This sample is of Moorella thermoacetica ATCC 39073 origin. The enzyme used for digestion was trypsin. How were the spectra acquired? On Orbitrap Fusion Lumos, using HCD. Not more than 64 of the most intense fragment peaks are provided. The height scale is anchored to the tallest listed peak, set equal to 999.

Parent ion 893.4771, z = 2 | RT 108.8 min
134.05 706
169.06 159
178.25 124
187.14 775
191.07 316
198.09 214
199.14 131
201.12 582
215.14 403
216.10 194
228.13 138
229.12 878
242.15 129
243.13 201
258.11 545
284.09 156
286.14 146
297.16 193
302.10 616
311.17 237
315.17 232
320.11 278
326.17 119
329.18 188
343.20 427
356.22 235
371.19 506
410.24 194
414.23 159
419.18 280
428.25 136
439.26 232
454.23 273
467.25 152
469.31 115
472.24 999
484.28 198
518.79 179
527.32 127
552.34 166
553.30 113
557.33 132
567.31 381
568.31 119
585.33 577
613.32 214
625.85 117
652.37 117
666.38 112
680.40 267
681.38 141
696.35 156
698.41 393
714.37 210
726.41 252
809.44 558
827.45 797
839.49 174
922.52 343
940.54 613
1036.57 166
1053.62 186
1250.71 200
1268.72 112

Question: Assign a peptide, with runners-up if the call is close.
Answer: TIQEILEILNTVVEGD, 0.99

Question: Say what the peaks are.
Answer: 134.05 -> y_1 | 187.14 -> a_2 | 191.07 -> y_2 | 198.09 -> NT-H2O internal | 199.14 -> VV internal | 201.12 -> TV internal | 215.14 -> b_2 | 216.10 -> NT internal | 228.13 -> LN internal | 229.12 -> VE internal | 242.15 -> IQ internal | 243.13 -> EI internal | 258.11 -> QE internal | 286.14 -> VEG internal | 297.16 -> NTV-H2O internal | 302.10 -> y_3-H2O | 311.17 -> LNT-H2O internal | 315.17 -> NTV internal | 320.11 -> y_3 | 326.17 -> b_3-NH3 | 329.18 -> LNT internal | 343.20 -> b_3 | 356.22 -> EIL internal | 371.19 -> IQE internal | 414.23 -> NTVV internal | 419.18 -> y_4 | 428.25 -> LNTV internal | 454.23 -> b_4-H2O | 469.31 -> ILEI internal | 472.24 -> b_4 | 484.28 -> IQEI internal | 557.33 -> a_5 | 567.31 -> b_5-H2O | 585.33 -> b_5 | 680.40 -> b_6-H2O | 681.38 -> b_6-NH3 | 698.41 -> b_6 | 809.44 -> b_7-H2O | 827.45 -> b_7 | 922.52 -> b_8-H2O | 940.54 -> b_8 | 1053.62 -> b_9 | 1250.71 -> b_11-H2O | 1268.72 -> b_11

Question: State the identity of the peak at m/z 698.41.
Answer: m/z 698.41 is identified as b_6, representing the first 6 residues (TIQEIL), charge 1+.

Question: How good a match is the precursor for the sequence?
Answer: The mass error is -0.6 ppm, as the calculated m/z is 893.4777.

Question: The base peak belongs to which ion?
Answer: At m/z 472.24 the ion is b_4, which denotes the first 4 residues (TIQE), charge 1+.

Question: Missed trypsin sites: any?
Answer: No site was missed.